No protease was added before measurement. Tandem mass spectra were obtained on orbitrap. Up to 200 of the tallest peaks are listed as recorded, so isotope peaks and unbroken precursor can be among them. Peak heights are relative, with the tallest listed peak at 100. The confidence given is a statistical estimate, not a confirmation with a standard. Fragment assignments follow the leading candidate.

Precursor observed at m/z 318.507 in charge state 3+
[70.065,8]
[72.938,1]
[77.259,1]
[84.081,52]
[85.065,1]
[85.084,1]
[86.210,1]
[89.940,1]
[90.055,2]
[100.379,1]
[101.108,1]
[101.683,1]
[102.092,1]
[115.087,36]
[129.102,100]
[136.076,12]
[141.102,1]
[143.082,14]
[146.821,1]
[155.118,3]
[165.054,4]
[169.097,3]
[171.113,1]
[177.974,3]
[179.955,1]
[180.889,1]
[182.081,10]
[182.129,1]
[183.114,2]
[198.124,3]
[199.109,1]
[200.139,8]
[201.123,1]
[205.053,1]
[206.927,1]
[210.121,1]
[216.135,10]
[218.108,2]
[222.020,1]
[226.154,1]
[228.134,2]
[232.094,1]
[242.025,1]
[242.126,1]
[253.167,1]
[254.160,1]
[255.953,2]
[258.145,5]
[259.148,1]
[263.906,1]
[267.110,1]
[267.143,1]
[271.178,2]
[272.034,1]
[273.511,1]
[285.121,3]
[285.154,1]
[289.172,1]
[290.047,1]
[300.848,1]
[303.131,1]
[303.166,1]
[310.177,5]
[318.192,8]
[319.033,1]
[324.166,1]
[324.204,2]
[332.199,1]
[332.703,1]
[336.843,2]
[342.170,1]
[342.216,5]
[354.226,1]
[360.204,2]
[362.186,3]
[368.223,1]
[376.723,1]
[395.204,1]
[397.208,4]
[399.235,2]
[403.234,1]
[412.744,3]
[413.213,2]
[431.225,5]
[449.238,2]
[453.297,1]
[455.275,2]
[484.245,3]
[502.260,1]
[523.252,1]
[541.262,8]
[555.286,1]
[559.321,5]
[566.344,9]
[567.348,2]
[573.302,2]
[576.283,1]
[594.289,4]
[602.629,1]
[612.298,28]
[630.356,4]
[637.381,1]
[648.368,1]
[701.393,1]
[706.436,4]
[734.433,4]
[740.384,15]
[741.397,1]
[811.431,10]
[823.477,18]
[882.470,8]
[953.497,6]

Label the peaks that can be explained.
182.081 y1 +Y, 310.177 y2 +K, 397.208 y3 +S, 199.109 y3++, 484.245 y4 +S, 541.262 y5 +G, 612.298 y6 +A, 811.431 y8 +AK, 882.470 y9 +A, 143.082 b2 +AA, 342.216 b4 +AK, 523.252 y5-H2O, 594.289 y6-H2O, 362.186 y7-NH3++, 324.204 b4-H2O, 198.124 b5-H2O++, 115.087 a2, 232.094 int(GSS), 271.178 int(AAK), 285.154 int(SSK-H2O), 303.131 int(AGSS), 303.166 int(SSK), 84.081 immonium K-NH3, 101.108 immonium K, 136.076 immonium Y, 85.084 immonium K-NH3 isotope

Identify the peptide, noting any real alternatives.
AAAKAGSSKY
Estimated confidence: 99%

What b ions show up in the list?
b2 and b4.

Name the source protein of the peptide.
Leucine--tRNA ligase, cytoplasmic (LARS1, Q9P2J5), residues 147 to 156.

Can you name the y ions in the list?
y1, y2, y3, y4, y5, y6, y8 and y9.

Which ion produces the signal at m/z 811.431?
The signal at m/z 811.431 is annotated y8: the last 8 residues (AKAGSSKY), charge 1+.